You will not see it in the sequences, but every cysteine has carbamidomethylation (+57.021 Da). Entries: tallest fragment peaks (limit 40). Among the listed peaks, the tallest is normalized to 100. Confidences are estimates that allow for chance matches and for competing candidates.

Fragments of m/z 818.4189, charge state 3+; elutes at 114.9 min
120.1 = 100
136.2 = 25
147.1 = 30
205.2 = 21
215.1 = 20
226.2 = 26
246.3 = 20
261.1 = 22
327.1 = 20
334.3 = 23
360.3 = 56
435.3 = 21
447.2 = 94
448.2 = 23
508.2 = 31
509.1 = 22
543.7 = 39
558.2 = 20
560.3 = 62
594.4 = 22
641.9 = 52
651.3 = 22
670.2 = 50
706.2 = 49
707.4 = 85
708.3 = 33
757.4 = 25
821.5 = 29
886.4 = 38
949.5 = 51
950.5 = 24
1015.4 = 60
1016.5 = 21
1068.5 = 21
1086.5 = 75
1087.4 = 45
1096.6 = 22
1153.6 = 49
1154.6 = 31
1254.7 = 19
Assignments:
| m/z | ion |
|---|---|
| 120.1 | Imm-F |
| 147.1 | y1 |
| 246.3 | y2 |
| 360.3 | y3 |
| 447.2 | y4 |
| 448.2 | y4 isotope |
| 508.2 | b9^2+ |
| 560.3 | y5 |
| 641.9 | b12-H2O^2+ |
| 670.2 | b13-H2O^2+ |
| 707.4 | y6 |
| 708.3 | y6 isotope |
| 757.4 | b7 |
| 886.4 | b8 |
| 949.5 | y8 |
| 950.5 | y8 isotope |
| 1015.4 | b9 |
| 1016.5 | b9 isotope |
| 1068.5 | b10-H2O |
| 1086.5 | b10 |
| 1087.4 | b10 isotope |
| 1096.6 | y9 |
| 1153.6 | y10 |
| 1154.6 | y10 isotope |
| 1254.7 | y11 |
Top candidate: LPQTSTEEEALTGFELFISNVK (0.99)
Calculated mass: 2452.2373 Da; Precursor error: -1.0 ppm; Bonds covered: 14 of 21; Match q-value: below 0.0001

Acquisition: Experimental condition: organism: Salmonella enterica serovar Typhimurium; material: cells; medium: M9CA medium with glucose. Enzyme: trypsin. The data come from Orbitrap Fusion Lumos. Fragment tolerance: 0.5 m/z.